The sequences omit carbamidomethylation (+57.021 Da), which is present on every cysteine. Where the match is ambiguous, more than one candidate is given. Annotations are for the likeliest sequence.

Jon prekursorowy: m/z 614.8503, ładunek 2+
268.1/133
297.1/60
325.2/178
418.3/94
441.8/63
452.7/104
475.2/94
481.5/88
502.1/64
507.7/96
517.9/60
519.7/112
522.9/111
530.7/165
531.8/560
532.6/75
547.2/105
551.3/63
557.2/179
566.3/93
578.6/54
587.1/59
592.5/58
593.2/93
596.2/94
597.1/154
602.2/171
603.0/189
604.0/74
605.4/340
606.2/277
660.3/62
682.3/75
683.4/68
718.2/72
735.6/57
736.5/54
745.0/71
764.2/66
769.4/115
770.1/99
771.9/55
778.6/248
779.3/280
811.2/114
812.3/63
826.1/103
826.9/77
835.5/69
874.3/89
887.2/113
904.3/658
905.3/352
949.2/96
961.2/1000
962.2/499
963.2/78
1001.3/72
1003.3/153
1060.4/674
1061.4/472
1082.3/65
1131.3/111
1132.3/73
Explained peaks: 418.3 [y4], 547.2 [y5], 660.3 [y6], 904.3 [y8], 452.7 [y8^2], 961.2 [y9], 1060.4 [y10], 530.7 [y10^2], 1131.3 [y11], 566.3 [y11^2], 268.1 [b3], 325.2 [b4], 682.3 [b7], 811.2 [b8], 1082.3 [b11], 887.2 [y8-17], 297.1 [a4], 605.4 [precursor-18^2], 812.3 [b8 M+1], 905.3 [y8 M+1], 962.2 [y9 M+1], 1061.4 [y10 M+1], 1132.3 [y11 M+1]
Sequence: PAVGPFIETGLK (prob. 0.99)
Intensity explained: 54%; Backbone bonds with an ion: 8 of 11; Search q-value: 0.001; Protein match: monodehydroascorbate reductase (NADH) (KP509_35G042000, A0A8T2QGE2); Position in protein: 317-328; Species: Ceratopteris richardii

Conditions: Sample from Ceratopteris richardii. Recorded for this sample: run type: fraction series; material: frond extract; extract: native extract, size exclusion chromatography. Digested with trypsin. The instrument in this experiment was Orbitrap Fusion. Low-resolution MS/MS; allow 0.5 m/z on fragment masses.